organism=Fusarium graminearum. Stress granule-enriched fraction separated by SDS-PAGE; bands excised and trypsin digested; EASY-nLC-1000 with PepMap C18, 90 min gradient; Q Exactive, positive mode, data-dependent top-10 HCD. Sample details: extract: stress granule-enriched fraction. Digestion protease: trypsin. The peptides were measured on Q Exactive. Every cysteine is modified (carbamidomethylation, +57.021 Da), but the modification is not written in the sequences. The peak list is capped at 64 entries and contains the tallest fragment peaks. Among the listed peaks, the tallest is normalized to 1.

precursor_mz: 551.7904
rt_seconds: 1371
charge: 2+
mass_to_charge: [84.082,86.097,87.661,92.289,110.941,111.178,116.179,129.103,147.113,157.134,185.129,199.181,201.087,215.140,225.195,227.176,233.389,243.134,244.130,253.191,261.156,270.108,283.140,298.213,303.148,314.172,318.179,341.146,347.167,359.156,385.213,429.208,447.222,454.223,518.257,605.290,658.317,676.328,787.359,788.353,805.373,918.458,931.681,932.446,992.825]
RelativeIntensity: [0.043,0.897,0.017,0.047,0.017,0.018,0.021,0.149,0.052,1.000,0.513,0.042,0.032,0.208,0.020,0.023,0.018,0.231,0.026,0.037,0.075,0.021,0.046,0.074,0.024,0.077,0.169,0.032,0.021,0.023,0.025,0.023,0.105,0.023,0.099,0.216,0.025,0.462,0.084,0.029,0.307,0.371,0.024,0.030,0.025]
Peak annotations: 147.11 is y1, 261.16 is y2, 318.18 is y3, 447.22 is y4, 518.26 is y5, 605.29 is y6, 303.15 is y6²⁺, 676.33 is y7, 805.37 is y8, 918.46 is y9, 185.13 is b2, 298.21 is b3, 129.10 is y1-H2O, 244.13 is y2-NH3, 429.21 is y4-H2O, 658.32 is y7-H2O, 787.36 is y8-H2O, 788.35 is y8-NH3, 157.13 is a2, 199.18 is int(IL-CO), 201.09 is int(EA), 215.14 is int(LE-CO), 227.18 is int(IL), 243.13 is int(LE), 314.17 is int(LEA), 359.16 is int(EASA), 84.08 is imm(K-NH3), 86.10 is imm(L/I)
Peptide call: AILEASAEGNK (high)
PTMs: none | Formula: C46H79N13O18 | Calculated mass: 1101.5666 Da | Mass error: -0.3 ppm | Explained intensity: 92% | Bond coverage: 9 of 10 | Organism: Gibberella zeae | Precursor neutral mass: 1101.566 Da | Order not shown by the fragments: A1-I2